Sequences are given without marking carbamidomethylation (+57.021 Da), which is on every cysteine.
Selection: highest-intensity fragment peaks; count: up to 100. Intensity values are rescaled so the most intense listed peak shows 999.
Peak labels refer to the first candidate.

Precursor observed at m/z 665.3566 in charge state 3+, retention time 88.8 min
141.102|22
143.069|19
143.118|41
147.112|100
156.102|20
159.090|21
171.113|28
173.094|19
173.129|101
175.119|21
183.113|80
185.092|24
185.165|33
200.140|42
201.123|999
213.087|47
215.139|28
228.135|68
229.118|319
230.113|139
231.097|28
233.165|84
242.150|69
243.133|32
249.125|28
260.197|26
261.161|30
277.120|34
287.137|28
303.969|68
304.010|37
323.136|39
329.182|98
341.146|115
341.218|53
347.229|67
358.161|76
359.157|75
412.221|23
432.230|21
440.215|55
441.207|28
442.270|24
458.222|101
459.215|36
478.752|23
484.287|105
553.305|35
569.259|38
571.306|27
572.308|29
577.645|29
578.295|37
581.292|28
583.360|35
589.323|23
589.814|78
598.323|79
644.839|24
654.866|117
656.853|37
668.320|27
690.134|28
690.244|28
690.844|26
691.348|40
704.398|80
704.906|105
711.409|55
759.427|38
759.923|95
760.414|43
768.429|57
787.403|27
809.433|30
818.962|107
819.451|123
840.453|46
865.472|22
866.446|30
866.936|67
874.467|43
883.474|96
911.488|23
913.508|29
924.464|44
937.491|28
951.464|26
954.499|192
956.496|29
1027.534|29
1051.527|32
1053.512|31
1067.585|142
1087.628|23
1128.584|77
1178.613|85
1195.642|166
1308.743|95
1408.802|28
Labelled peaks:
147.11 y1
200.14 int. QV-CO
201.12 a2
213.09 int. ET-H2O
215.14 int. LE-CO
228.14 int. QV
229.12 b2
230.11 int. TQ
231.10 int. ET
242.15 int. IQ
243.13 int. LE
260.20 y2
329.18 int. TQV
341.15 int. ETQ-H2O
341.22 int. QVI
347.23 y3
358.16 b3
359.16 int. ETQ
412.22 y7-NH3^2+
458.22 int. ETQV
484.29 y4
569.26 b5-H2O
583.36 y5
589.32 y10-H2O^2+
589.81 y10-NH3^2+
598.32 y10^2+
654.87 y11^2+
668.32 b6-H2O
704.40 y12^2+
704.91 y12^2+ 13C
711.41 y6
759.43 y13-H2O^2+
759.92 y13-NH3^2+
768.43 y13^2+
818.96 y14^2+
840.45 y7
874.47 y15-H2O^2+
883.47 y15^2+
954.50 y8
1067.59 y9
1178.61 y10-NH3
1195.64 y10
Possible identities:
#1 DLETQVIQLNEQVHSLK, very strong, 99%
Modified residues: none | Elemental formula: C86H144N24O30 | Precursor error: -0.0 ppm | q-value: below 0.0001 | Protein match: Microtubule-associated protein RP/EB family member 2 (MAPRE2, Q3SZP2) | Protein's organism: Bos taurus | Measured neutral mass: 1993.048 Da | Residues whose order the peaks leave open: D1-L2

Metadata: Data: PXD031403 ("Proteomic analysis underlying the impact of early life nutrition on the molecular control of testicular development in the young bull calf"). The specimen is from Bos taurus. Recorded for this sample: material: testes parenchyma. The sample was digested using trypsin. Precursors were fragmented using HCD; instrument: Q Exactive.